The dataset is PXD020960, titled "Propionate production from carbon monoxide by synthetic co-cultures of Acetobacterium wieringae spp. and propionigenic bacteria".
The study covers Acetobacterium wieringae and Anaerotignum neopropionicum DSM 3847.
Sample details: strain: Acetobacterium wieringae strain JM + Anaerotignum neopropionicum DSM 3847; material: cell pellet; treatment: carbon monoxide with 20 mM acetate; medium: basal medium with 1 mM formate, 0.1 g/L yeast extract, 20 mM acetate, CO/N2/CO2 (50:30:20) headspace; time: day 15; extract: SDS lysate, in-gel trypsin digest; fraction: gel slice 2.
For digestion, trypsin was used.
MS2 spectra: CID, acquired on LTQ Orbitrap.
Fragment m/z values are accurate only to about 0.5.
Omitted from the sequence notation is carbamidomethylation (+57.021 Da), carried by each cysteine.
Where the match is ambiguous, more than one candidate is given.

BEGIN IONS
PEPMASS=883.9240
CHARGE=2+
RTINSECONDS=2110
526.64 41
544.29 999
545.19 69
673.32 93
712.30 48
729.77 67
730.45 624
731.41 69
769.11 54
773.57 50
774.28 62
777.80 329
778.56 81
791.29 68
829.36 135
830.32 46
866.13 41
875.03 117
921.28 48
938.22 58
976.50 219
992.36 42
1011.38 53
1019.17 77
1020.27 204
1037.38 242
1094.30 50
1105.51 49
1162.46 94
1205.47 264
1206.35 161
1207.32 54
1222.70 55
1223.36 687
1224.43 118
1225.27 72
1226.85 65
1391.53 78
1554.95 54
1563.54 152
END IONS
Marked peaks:
544.29  y5
545.19  y5 M+1
673.32  y6
712.30  y7-H2O
730.45  y7
731.41  y7 M+1
774.28  b7-NH3
777.80  y14++
791.29  b7
829.36  y8
830.32  y8 M+1
875.03  prec-H2O++
921.28  b8-NH3
938.22  b8
976.50  y9
1020.27  b9-NH3
1037.38  b9
1094.30  b10
1105.51  y10
1162.46  y11
1205.47  b11-H2O
1206.35  b11-H2O M+1
1223.36  b11
1224.43  b11 M+1
1391.53  y13
1563.54  b14
Best candidate: LVYDNGEFVGEPGWGK
Confidence in the match: 99%
PTMs: none
Monoisotopic mass: 1765.8312 Da
Source protein: D-hydantoinase (hyuA, A0A136WDC0)
Residues: 429-444
Protein's organism: Anaerotignum neopropionicum
Measured neutral mass: 1765.833 Da
Order taken from the database: L1-V2, D4-N5, P12-W14, G15-K16